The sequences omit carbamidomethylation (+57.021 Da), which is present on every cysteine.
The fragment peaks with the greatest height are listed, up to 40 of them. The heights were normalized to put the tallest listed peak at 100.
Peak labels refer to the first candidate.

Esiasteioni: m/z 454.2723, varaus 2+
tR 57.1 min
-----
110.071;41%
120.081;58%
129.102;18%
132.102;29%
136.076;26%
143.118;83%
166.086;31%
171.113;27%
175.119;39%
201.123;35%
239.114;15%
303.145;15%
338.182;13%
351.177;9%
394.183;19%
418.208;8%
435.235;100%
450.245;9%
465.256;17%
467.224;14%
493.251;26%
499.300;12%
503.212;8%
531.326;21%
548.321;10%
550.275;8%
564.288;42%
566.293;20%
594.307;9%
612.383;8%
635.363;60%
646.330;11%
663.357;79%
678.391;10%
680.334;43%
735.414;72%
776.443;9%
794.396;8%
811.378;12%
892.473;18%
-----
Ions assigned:
* 143.118 = a2
* 663.357 = b7
* 635.363 = a7
* 564.288 = b6
* 110.071 = Imm-H
* 132.102 = y1
* 171.113 = b2
* 394.183 = internal AAHN
* 646.330 = b7-NH3
* 776.443 = b8
* 450.245 = b5
* 351.177 = internal HNV
Shortlist:
- GLAAHNVLL 0.98
Molecular formula: C41H70N12O11; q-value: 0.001; Specificity: one end was not made by the enzyme; Stretches of unproven order: G1-L2, A3-H5

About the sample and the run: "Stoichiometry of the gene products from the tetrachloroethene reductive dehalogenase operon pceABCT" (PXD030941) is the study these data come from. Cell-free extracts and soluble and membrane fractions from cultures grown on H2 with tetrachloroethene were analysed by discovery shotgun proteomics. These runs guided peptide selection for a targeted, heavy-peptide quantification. Enzyme used for proteolysis: trypsin. The instrument in this experiment was Orbitrap Exploris 480.